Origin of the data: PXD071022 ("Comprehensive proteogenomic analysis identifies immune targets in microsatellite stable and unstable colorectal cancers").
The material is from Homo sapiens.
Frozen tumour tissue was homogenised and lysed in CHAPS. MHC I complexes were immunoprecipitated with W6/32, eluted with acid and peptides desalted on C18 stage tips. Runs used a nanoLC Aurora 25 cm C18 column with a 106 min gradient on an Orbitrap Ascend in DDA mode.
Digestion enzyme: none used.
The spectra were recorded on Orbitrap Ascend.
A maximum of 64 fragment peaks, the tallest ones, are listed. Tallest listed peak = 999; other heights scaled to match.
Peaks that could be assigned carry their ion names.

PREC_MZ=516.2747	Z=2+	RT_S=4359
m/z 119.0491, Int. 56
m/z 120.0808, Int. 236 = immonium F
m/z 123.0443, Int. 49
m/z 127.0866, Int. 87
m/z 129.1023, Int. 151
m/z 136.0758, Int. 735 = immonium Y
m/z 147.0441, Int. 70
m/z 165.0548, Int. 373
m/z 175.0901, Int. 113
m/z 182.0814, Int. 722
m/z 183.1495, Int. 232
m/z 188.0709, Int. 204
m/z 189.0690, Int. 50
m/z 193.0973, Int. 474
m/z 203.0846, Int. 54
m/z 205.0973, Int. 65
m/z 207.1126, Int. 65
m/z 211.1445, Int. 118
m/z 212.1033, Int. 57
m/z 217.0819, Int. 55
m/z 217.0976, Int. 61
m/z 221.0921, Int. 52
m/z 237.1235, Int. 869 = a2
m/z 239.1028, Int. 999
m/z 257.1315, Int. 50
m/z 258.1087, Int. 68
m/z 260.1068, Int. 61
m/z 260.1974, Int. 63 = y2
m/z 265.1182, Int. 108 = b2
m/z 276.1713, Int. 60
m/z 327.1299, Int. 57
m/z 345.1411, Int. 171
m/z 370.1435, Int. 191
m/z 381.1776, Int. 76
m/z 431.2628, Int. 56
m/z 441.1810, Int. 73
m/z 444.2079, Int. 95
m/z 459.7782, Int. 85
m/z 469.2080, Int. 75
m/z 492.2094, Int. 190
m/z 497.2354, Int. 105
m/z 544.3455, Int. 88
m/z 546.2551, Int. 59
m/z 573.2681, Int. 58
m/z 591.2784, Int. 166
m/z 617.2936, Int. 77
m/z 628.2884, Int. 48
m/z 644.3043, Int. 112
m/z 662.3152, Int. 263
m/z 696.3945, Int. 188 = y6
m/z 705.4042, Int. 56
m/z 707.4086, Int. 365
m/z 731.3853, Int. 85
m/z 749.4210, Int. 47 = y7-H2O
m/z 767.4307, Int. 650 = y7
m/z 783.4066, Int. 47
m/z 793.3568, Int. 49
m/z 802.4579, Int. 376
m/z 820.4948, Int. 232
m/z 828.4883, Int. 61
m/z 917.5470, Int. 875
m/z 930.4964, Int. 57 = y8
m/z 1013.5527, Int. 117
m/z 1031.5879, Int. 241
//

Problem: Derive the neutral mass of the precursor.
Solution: 1030.535 Da [(m/z − 1.00728) × 2].

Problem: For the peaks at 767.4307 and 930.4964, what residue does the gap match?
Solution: Gap of 163.0657 observed, consistent with residue mass 163.0633 for tyrosine (Y).

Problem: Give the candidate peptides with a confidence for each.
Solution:
  TYASTTFKL | near certain
Apparently also in the isolation window: FSEQVAMGY/2 at m/z 516.23, with 182.0814 = y1; 239.1028 = y2; 370.1435 = y3; 441.1810 = y4; 492.2094 = b4; 591.2784 = b5; 662.3152 = b6; 793.3568 = b7